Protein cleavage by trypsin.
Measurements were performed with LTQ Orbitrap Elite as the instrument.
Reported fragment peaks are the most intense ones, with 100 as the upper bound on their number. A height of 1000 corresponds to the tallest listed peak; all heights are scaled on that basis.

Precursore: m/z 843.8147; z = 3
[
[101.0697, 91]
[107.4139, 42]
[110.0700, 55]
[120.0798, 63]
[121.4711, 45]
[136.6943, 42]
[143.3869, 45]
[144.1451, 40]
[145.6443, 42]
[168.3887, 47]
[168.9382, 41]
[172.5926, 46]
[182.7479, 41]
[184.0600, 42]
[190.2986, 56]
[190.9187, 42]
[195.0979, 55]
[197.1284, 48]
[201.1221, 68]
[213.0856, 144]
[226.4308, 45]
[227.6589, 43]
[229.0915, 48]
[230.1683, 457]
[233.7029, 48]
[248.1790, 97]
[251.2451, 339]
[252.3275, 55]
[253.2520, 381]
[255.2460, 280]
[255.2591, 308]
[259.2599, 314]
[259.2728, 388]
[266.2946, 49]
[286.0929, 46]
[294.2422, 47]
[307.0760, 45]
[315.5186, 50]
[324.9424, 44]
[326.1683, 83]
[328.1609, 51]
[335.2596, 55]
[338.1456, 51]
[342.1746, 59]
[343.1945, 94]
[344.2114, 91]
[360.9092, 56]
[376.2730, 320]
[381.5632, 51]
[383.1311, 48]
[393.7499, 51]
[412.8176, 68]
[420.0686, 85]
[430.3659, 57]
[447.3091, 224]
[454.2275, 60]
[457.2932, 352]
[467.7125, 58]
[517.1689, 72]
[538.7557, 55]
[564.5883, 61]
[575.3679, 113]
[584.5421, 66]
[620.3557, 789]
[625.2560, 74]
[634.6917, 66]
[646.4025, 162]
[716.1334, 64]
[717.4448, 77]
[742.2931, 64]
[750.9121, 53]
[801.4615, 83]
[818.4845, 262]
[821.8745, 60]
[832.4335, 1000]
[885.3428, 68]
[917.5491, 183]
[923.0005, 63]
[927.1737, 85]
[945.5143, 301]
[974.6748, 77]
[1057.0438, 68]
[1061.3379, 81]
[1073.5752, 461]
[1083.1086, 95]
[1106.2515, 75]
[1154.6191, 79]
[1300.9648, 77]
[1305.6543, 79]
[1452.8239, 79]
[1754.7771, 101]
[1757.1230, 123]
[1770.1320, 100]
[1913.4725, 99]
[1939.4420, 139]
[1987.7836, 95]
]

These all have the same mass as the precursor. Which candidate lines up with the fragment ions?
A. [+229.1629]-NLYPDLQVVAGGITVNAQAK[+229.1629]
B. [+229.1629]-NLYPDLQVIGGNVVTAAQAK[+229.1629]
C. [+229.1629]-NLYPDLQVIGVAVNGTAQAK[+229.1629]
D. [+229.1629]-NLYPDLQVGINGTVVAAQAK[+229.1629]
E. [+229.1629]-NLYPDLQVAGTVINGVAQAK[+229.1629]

Answer: B, [+229.1629]-NLYPDLQVIGGNVVTAAQAK[+229.1629]. Matched b and y ion counts: 10 for A, 13 for B, 10 for C, 11 for D and 10 for E.

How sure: secure, 99%
Peak identities: y1 = 376.2730 | y2 = 447.3091 | y3 = 575.3679 | y4 = 646.4025 | y5 = 717.4448 | y6 = 818.4845 | y7 = 917.5491 | b1 = 344.2114 | b2 = 457.2932 | b3 = 620.3557 | b5 = 832.4335 | b6 = 945.5143 | b7 = 1073.5752 | y6-NH3 = 801.4615 | GGN internal = 229.0915 | PDL internal = 326.1683 | GGNV internal = 328.1609 | IGGN internal = 342.1746 | VTAA internal = 343.1945 | PDLQ internal = 454.2275 | Q immonium = 101.0697 | tag ion = 230.1683